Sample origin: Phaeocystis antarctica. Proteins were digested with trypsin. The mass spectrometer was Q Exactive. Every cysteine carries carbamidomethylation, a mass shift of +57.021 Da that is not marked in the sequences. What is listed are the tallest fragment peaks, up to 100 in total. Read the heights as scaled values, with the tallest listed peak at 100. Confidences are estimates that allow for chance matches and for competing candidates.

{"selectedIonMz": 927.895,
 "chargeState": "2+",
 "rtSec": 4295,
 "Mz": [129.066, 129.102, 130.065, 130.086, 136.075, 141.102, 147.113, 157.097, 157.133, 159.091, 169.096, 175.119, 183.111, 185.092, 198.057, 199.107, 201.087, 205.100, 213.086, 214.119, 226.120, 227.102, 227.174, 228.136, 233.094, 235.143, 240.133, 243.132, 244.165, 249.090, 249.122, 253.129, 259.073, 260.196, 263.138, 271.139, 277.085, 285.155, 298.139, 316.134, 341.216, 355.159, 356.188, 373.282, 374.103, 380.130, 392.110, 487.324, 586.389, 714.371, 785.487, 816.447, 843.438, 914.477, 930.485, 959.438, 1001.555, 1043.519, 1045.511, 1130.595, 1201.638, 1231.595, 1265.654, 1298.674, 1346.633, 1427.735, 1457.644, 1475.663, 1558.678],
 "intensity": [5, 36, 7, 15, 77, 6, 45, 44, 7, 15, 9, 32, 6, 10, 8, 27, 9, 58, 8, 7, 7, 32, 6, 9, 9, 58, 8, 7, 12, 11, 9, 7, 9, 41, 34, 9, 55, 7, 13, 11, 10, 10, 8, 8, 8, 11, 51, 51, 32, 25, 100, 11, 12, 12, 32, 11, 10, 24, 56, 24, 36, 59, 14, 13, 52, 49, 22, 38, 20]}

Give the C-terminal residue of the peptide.
Lysine [K].

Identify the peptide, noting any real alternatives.
TMM[+15.9949]EDWDNDDVNLLK - 85% / TM[+15.9949]MEDWDNDDVNLLK - 15%

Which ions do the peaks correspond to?
ion	m/z
y1-H2O	129.10
y1-NH3	130.09
y1	147.11
imm W	159.09
a2	205.10
b2	233.09
y2	260.20
b3-CH4SO	316.13
NLL internal	341.22
y3	373.28
M[+15.9949]ED-H2O internal	374.10
b3	380.13
M[+15.9949]ED internal	392.11
y4	487.32
y5	586.39
y7	816.45
y8	930.49
y9	1045.51
y10	1231.60
y11	1346.63
y12-H2O	1457.64
y12	1475.66

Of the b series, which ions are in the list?
b2 and b3.

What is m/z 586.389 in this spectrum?
The peak at m/z 586.389 is y5: the last 5 residues (VNLLK), charge 1+.